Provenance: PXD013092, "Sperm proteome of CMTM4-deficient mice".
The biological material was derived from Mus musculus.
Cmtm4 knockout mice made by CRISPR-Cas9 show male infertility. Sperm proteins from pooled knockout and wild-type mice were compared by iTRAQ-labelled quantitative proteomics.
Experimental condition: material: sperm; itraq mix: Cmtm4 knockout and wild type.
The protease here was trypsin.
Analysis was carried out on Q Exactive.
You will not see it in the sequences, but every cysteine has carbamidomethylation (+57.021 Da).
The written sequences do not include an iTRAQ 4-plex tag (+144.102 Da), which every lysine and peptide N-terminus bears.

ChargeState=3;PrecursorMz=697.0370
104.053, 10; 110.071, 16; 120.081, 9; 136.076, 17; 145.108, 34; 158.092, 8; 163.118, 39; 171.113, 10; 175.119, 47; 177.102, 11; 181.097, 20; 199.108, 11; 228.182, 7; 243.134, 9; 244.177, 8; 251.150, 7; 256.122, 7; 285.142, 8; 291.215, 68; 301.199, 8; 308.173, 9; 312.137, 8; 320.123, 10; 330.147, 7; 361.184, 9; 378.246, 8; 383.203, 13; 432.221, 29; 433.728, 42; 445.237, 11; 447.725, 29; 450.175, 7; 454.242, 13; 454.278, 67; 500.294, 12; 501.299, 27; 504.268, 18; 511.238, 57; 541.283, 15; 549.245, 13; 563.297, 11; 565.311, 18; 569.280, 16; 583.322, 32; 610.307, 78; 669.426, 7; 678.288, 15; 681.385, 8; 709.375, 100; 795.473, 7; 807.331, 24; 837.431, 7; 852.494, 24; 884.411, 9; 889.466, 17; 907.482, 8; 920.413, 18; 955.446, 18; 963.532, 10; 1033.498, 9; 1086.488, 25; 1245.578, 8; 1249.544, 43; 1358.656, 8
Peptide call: HNDVVPTMAQGVLEYK
Match confidence: low, 50%
Other candidates: HNDVVPTMAQGVIEYK, low, 50%
The sequence fits with Ile and with Leu.
Precursor neutral mass: 2088.089 Da
Ion assignments under the best match: y1 = 291.22 | y2 = 454.28 | y3 = 583.32 | y5 = 795.47 | y6 = 852.49 | b3 = 511.24 | b3^2 = 256.12 | b4 = 610.31 | b5 = 709.38 | b7 = 907.48 | b7^2 = 454.24 | y3-H2O = 565.31 | y7-NH3 = 963.53 | b7-H2O = 889.47 | b7-H2O^2 = 445.24 | a5 = 681.39 | internal PT-CO = 171.11 | internal PT-H2O = 181.10 | internal PT = 199.11 | internal LE = 243.13 | internal PTM-H2O = 312.14 | internal PTM = 330.15 | imm. M = 104.05 | imm. H = 110.07 | imm. Y = 136.08 | whole tag = 145.11